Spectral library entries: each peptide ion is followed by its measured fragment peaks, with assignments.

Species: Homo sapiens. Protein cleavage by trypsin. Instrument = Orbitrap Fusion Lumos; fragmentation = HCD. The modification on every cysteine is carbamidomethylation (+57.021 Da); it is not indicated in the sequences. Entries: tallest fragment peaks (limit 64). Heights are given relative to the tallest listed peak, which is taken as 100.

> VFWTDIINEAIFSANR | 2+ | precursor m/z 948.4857
<peaks>
(1134.5889,100) "y(10)"
(1021.5075,91) "y(9)"
(1463.7461,62) "y(13)"
(1362.6993,54) "y(12)"
(159.0915,48) "imm W"
(594.3002,38) "y(5)"
(778.4217,31) "y(7)"
(1247.6733,30) "y(11)"
(447.2320,25) "y(4)"
(219.1488,24) "a(2)"
(907.4623,21) "y(8)"
(403.1606,18) "internal WTD"
(707.3841,18) "y(6)"
(927.4375,17)
(1649.8204,16) "y(14)"
(649.3024,16) "b(5)"
(927.0984,14)
(247.1438,14) "b(2)"
(433.2270,12) "b(3)"
(516.2516,11) "b(4)-H2O"
(360.1945,10) "y(3)"
(762.3676,9)
(534.2708,9) "b(4)"
(288.1343,8) "internal WT"
(1118.5433,7) "b(9)"
(1004.4771,7) "y(9)-NH3"
(1136.5797,7)
(488.2520,7)
(175.1187,7) "y(1)"
(386.1350,7)
(631.2886,6) "b(5)-H2O"
(1146.5505,6)
(334.1555,6) "internal FW"
(532.2183,5)
(306.1606,5) "internal FW-CO"
(1117.5703,5) "y(10)-NH3"
(1176.6912,5)
(229.1192,4) "internal DI"
(242.6761,4)
(315.8251,4)
(293.0623,4)
(179.9561,4)
(211.1432,4)
(214.2017,3)
</peaks>
How sure: 99%

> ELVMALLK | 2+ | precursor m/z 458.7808
<peaks>
(575.3595,100) "y(5)"
(215.1393,81) "a(2)"
(444.3188,66) "y(4)"
(674.4276,65) "y(6)"
(197.1286,61)
(260.1973,41) "y(2)"
(147.1130,40) "y(1)"
(316.1696,37) "internal MAL"
(175.1191,32)
(129.1024,32) "y(1)-H2O"
(302.1541,26) "internal VMA"
(324.1925,22) "b(3)-H2O"
(243.1344,22) "b(2)"
(373.2818,22) "y(3)"
(225.1238,18) "b(2)-H2O"
(120.0809,16)
(203.1213,15) "internal VM-CO"
(415.2383,13) "internal LVMA"
(130.0864,13) "y(1)-NH3"
(559.3227,13)
(203.0851,12) "internal MA"
(104.0529,11) "imm M"
(136.0759,11)
(231.1163,10) "internal VM"
(429.2535,10) "internal MALL"
(296.1977,10)
(442.2213,10)
(455.2331,9) "b(4)-H2O"
(102.0551,9) "a(1)"
(234.1446,8)
(199.1805,8)
(159.0918,8)
(232.1407,8)
(201.1233,8)
(110.0714,8)
(233.1652,8)
(500.2891,8)
(185.1286,7) "internal AL"
(155.1183,7)
(242.1867,7) "y(2)-H2O"
(170.0602,7)
(526.2735,7) "b(5)-H2O"
(379.2341,7)
(129.0661,6)
(187.1078,6)
(509.2933,6)
(345.2250,6)
(173.1290,6)
(185.1647,6) "internal LV-CO"
(401.2592,6)
(688.4172,6)
(327.1310,5)
(246.1568,5)
(565.8344,5)
(272.1715,5)
(424.2100,5)
(388.1520,5)
(656.3731,5)
(285.1362,5)
(444.7705,5)
(213.1593,5) "internal LV"
(157.1339,5) "internal AL-CO"
(143.1182,5)
(140.1434,5)
</peaks>
How sure: 99%